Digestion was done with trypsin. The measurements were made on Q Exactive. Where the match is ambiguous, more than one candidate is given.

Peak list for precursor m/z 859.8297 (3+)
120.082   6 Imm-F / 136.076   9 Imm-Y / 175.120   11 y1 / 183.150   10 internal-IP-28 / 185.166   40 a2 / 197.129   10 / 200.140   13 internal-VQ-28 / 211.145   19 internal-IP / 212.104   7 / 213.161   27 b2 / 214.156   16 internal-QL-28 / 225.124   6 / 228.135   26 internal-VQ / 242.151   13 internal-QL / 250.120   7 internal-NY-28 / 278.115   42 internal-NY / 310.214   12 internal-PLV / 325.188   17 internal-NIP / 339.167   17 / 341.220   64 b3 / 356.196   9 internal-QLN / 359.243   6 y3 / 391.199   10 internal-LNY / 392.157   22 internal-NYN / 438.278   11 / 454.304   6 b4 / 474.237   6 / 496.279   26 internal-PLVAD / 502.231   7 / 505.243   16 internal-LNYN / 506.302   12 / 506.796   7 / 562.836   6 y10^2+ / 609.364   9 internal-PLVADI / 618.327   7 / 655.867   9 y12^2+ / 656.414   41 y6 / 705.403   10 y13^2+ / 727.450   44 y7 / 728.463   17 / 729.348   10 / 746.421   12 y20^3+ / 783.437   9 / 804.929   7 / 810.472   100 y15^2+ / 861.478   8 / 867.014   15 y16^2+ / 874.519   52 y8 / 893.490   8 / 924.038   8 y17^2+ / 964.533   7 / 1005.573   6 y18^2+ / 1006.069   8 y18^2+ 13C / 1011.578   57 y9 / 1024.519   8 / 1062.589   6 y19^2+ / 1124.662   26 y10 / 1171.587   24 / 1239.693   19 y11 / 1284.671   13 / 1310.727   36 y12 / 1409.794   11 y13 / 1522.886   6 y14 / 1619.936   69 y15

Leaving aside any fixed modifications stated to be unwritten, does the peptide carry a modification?
No, nothing to report.

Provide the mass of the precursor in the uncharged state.
In daltons, 2576.467, from (m/z − 1.00728) × 3.

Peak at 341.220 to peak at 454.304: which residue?
The spacing of 113.084 matches leucine or isoleucine (L/I), whose residue mass is 113.084.

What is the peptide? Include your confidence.
* LVQLNYNIPLVADIHFAPTVALR [99%]